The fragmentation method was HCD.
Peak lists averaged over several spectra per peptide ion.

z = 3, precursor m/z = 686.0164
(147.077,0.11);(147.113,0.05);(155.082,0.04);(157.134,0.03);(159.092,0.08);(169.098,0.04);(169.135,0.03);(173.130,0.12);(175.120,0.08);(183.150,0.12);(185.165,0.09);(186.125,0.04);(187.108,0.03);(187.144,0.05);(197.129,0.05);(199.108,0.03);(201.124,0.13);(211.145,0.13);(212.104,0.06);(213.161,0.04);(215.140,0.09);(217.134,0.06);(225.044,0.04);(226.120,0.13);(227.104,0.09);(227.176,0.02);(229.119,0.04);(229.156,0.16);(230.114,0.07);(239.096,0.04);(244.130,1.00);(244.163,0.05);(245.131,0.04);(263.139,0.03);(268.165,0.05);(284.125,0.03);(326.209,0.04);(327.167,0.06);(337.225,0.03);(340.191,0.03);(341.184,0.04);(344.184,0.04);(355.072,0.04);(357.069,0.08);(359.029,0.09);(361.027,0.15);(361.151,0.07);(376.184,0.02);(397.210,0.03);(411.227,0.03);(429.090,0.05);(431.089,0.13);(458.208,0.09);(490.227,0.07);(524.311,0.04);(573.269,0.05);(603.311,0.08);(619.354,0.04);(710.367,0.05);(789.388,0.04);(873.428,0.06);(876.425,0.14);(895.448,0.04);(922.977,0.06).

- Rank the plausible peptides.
  1. APLEIADGQATISWLNNDK, probability 0.99

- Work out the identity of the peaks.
  147.113  y1
376.184  y3
490.227  y4
603.311  y5
789.388  y6
876.425  y7
169.098  b2
411.227  b4
524.311  b5
710.367  b7
895.448  b9
244.130  y2-H2O
340.191  int PLE
159.092  immonium W
245.131  y2-H2O 13C